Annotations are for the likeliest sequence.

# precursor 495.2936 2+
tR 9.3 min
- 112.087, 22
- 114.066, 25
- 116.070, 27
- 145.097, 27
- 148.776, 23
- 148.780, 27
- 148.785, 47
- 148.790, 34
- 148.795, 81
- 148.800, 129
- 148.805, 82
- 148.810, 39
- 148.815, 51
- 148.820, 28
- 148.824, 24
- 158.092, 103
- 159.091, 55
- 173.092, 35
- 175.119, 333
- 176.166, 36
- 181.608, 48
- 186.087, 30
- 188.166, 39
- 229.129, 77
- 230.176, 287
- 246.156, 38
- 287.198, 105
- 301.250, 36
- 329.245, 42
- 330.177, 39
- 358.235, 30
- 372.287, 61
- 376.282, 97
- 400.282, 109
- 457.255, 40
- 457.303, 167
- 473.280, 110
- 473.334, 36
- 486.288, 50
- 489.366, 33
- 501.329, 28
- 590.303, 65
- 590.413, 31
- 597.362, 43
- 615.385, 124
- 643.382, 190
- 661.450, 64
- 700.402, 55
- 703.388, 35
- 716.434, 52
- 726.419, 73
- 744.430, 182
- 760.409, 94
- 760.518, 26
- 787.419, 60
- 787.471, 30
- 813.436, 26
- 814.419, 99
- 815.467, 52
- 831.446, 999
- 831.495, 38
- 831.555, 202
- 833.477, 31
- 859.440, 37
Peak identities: 175.119: y(1) +R, 246.156: y(2) +A, 590.303: y(5) +GWT, 703.388: y(6) +I, 287.198: b(1) +(tmt)-G, 400.282: b(2) +I, 457.303: b(3) +G, 643.382: b(4) +W, 744.430: b(5) +T, 815.467: b(6) +A, 158.092: y(1)-NH3, 229.129: y(2)-NH3, 330.177: y(3)-NH3, 726.419: b(5)-H2O, 372.287: a(2), 615.385: a(4), 716.434: a(5), 787.471: a(6), 486.288: prec-H2O^2+, 112.087: imm R-NH3, 159.091: imm W
Proposed peptide: (tmt)-GIGWTAR
Posterior probability: 98%
Runners-up: none
Formula: C42[13C]4H73N12[15N]O11
Bond coverage: 6 of 6
Organism: Escherichia coli
Specificity: one end was not made by the enzyme
Stretches of unproven order: none

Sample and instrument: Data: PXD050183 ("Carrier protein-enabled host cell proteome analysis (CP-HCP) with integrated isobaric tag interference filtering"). Sample from Escherichia coli. The sample: strain: DH5-alpha; material: cell lysate digest; medium: LB broth. Protein digestion was performed with trypsin. Acquisition details: instrument Orbitrap Fusion, fragmentation HCD.